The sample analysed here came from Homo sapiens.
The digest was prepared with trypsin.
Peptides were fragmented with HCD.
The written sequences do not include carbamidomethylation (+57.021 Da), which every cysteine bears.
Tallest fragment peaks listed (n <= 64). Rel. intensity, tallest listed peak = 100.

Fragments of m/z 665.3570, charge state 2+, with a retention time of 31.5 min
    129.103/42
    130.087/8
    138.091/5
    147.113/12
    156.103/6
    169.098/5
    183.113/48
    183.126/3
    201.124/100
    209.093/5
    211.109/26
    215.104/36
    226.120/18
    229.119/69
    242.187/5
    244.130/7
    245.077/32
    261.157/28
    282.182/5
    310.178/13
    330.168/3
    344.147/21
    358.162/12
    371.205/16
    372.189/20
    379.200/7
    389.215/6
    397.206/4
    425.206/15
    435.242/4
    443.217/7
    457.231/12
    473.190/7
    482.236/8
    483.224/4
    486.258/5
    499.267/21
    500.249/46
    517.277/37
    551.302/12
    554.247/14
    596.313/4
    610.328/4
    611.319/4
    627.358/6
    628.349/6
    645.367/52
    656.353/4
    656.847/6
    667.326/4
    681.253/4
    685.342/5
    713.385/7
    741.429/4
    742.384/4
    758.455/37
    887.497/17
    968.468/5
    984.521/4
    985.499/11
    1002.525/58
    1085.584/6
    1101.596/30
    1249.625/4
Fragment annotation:
- y1, 147.113
- y2, 261.157
- y3, 389.215
- y4, 517.277
- y5, 645.367
- y6, 758.455
- y7, 887.497
- y8, 1002.525
- y9, 1101.596
- y9^2, 551.302
- b2, 229.119
- b4, 443.217
- b6, 685.342
- y1-18, 129.103
- y1-17, 130.087
- y2-17, 244.130
- y3-18, 371.205
- y3-17, 372.189
- y4-18, 499.267
- y4-17, 500.249
- y5-17, 628.349
- y6-17, 741.429
- y7-18^2, 435.242
- y8-18, 984.521
- y8-17, 985.499
- b2-18, 211.109
- b3-18, 310.178
- b4-18, 425.206
- b5-18, 554.247
- b6-18, 667.326
- a2, 201.124
- prec-18^2, 656.353
- prec-17^2, 656.847
- int(VD), 215.104
- int(LK), 242.187
- int(DE), 245.077
- int(VDE), 344.147
- int(DEL), 358.162
- int(VDEL), 457.231
- int(DELK), 486.258
Match: EVVDELKQQNK
Confidence: very high, 99%
PTMs: none; Molecular formula: C56H96N16O21; Monoisotopic mass: 1328.6936 Da; Precursor mass error: +4.4 ppm; Bond coverage: 9 of 10; Protein match: EPM2A-interacting protein 1 (EPM2AIP1, Q7L775); Residues: 439-449; Order not fixed by the main ion series: E1-V2